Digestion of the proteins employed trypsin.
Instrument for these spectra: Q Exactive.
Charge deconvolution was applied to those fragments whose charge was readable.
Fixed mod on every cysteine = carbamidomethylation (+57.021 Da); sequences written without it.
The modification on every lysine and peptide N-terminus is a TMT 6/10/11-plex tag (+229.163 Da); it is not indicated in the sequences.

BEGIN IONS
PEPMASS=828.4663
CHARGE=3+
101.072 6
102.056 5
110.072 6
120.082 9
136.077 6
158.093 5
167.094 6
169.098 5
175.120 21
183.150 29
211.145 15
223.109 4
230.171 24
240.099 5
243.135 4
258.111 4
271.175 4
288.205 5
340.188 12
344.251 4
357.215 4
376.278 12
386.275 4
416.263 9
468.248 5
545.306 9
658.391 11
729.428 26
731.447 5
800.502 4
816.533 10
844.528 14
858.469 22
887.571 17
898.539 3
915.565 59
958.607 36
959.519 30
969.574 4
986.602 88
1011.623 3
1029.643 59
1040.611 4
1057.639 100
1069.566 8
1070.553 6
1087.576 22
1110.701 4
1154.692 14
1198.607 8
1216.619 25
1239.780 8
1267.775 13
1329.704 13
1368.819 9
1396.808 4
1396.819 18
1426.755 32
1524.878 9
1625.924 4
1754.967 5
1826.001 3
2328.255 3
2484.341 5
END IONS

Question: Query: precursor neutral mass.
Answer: (m/z − 1.00728) × 3 = 2482.377 Da.

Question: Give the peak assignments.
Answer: y1 +R (175.120), y2 +L (288.205), y3 +Q (416.263), y4 +E (545.306), y5 +L (658.391), y6 +A (729.428), y7 +E (858.469), y8 +T (959.519), y9 +Q (1087.576), y10 +E (1216.619), y11 +L (1329.704), y12 +P (1426.755), b1 +R (386.275), b4 +FPT (731.447), b5 +L (844.528), b6 +A (915.565), b7 +A (986.602), b8 +A (1057.639), b9 +P (1154.692), b10 +L (1267.775), b11 +E (1396.819), b12 +Q (1524.878), b13 +T (1625.924), b14 +E (1754.967), b15 +A (1826.001), y1-NH3 (158.093), y2-NH3 (271.175), y9-H2O (1069.566), y9-NH3 (1070.553), y10-H2O (1198.607), b6-NH3 (898.539), b7-NH3 (969.574), b8-NH3 (1040.611), a5 (816.533), a6 (887.571), a7 (958.607), a8 (1029.643), a10 (1239.780), a11 (1368.819), internal-AP (169.098), internal-PL-CO (183.150), internal-PL (211.145), internal-EQ-H2O (240.099), internal-LE (243.135), internal-EQ (258.111), internal-PLE (340.188), internal-TLAA (357.215), internal-PLEQ (468.248), Q immonium (101.072), E immonium (102.056), F immonium (120.082), tag ion (230.171)

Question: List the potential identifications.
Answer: RFPTLAAAPLEQTEALEQLR
Confidence in the match: 0.99

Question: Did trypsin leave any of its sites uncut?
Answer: 1; cleavage was missed after R1.

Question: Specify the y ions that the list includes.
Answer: y1, y2, y3, y4, y5, y6, y7, y8, y9, y10, y11 and y12.

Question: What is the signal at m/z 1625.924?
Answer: Identity of m/z 1625.924: b13 - the first 13 residues (RFPTLAAAPLEQT), charge 1+.